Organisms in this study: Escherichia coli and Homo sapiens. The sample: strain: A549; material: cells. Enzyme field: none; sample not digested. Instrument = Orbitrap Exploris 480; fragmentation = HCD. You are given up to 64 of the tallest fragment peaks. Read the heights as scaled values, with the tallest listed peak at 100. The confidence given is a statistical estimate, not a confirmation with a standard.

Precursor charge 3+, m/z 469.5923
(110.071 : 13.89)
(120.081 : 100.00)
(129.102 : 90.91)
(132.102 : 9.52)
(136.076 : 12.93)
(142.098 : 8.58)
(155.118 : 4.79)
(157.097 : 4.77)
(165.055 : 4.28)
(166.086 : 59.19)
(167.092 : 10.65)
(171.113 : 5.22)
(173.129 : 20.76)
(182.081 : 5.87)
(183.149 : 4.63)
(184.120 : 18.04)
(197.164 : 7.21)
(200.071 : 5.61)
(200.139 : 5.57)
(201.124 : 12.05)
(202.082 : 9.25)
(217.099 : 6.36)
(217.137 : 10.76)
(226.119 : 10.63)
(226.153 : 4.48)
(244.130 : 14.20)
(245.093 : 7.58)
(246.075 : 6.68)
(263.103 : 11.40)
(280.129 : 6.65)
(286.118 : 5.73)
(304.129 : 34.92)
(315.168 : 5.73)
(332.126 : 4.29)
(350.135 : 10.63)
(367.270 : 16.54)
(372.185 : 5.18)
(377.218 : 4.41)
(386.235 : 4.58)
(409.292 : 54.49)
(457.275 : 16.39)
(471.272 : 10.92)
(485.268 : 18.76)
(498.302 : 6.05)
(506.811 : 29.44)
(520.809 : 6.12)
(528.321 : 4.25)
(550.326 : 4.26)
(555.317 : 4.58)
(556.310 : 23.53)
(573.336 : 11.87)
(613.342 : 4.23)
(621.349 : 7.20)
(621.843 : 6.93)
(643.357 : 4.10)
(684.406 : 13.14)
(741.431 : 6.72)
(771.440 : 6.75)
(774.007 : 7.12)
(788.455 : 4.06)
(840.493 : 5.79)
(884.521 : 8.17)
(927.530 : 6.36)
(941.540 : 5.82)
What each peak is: 166.086 y1 +F, 280.129 y2 +N, 244.130 b2 +KD, 315.168 b3 +A, 372.185 b4 +G, 485.268 b5 +L, 556.310 b6 +A, 684.406 b7 +K, 771.440 b8 +S, 884.521 b9 +I, 941.540 b10 +G, 471.272 b10^2, 520.809 b11^2 +V, 621.349 b13^2 +SN, 263.103 y2-NH3, 350.135 y3-NH3, 226.119 b2-H2O, 377.218 b8-H2O^2, 555.317 b12-H2O^2, 457.275 a5, 120.081 imm F, 167.092 y1 13C
ID: KDAGLAKSIGVSNF
Confidence: almost certain, 99%
Molecular formula: C62H103N17O20
Theoretical neutral mass: 1405.7565 Da
Precursor error: -1.0 ppm
Explained intensity: 42%
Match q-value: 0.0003
Neutral mass: 1405.755 Da